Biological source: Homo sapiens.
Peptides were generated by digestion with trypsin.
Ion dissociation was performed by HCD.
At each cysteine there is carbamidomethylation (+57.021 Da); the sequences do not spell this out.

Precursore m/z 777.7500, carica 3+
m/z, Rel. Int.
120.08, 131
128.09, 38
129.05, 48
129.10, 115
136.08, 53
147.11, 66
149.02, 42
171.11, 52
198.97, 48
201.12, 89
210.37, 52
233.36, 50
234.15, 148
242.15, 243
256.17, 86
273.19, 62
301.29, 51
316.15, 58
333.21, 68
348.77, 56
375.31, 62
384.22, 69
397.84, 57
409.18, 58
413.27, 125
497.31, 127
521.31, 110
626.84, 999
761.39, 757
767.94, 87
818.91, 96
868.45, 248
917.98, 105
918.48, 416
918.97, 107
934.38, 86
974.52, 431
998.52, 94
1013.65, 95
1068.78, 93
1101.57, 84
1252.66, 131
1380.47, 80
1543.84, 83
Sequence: AALQLVVDPGDPRSYLDNFIK [strong]
Formula: C106H167N27O32 | Calculated mass: 2330.2270 Da | Mass error: +0.5 ppm | Bonds covered: 9 of 20 | Protein's organism: Homo sapiens | Stretches of unproven order: A1-L3, P9-D11, P12-D17, N18-I20
Fragment ions: immonium F at 120.08, y1-H2O at 129.10, immonium Y at 136.08, y1 at 147.11, internal LQ at 242.15, b3 at 256.17, b4 at 384.22, b5 at 497.31, y4 at 521.31, y10^2 at 626.84, y13^2 at 761.39, y14^2 at 818.91, y15^2 at 868.45, y16^2 at 917.98, y17^2 at 974.52, y10 at 1252.66